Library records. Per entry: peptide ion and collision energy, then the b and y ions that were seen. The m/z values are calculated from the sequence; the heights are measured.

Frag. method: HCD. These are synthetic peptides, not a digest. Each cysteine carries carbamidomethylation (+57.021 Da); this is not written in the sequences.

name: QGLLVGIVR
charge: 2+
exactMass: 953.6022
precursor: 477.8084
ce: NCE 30
moz: [175.119,186.087,272.184,274.187,299.171,328.726,387.271,412.255,444.293,543.361,656.445,769.529,826.551]
i: [12,11,1,7,21,1,4,1,100,72,44,18,13]
label: ["y1","b2","y5++","y2","b3","y6++","y3","b4","y4","y5","y6","y7","y8"]

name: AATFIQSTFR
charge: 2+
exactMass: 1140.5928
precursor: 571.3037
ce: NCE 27
moz: [143.081,175.119,244.129,319.666,322.187,376.208,391.198,423.235,449.743,500.267,504.282,510.267,535.785,632.340,638.326,719.372,751.410,898.478,999.526,1070.563]
i: [14,5,25,1,9,8,14,15,8,17,8,57,2,2,100,1,85,43,26,1]
label: ["b2","y1","b3","y5++","y2","y6++","b4","y3","y7++","y8++","b5","y4","y9++","b6","y5","b7","y6","y7","y8","y9"]

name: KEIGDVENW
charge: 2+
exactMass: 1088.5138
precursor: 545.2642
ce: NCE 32
moz: [205.097,258.145,319.140,321.676,371.229,386.198,428.250,443.219,448.183,543.277,547.251,642.346,719.299,771.388,832.384,885.431]
i: [100,18,55,1,43,2,9,1,4,59,1,68,1,62,2,47]
label: ["y1","b2","y2","b6++","b3","b7++","b4","b8++","y3","b5","y4","b6","y6","b7","y7","b8"]

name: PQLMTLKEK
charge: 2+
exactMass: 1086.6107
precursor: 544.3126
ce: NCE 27
moz: [147.113,226.119,276.155,339.203,404.250,470.243,471.260,495.786,517.334,571.291,618.382,684.375,749.423,812.470,862.507,941.512,990.565]
i: [16,88,11,28,8,6,5,11,5,3,19,6,37,6,100,8,22]
label: ["y1","b2","y2","b3","y3","b4","b8++","y8++","y4","b5","y5","b6","y6","b7","y7","b8","y8"]

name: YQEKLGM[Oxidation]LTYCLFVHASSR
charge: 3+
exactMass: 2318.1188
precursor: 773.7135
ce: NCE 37
moz: [175.119,262.151,279.143,292.129,349.183,420.220,421.172,538.769,557.279,656.347,662.351,803.416,916.500,1076.531,1239.594,1340.642,1453.726]
i: [72,13,37,50,26,58,29,15,84,70,15,100,53,69,37,26,12]
label: ["y1","y2","y5++","b2","y3","y4","b3","y9++","y5","y6","b5","y7","y8","y9","y10","y11","y12"]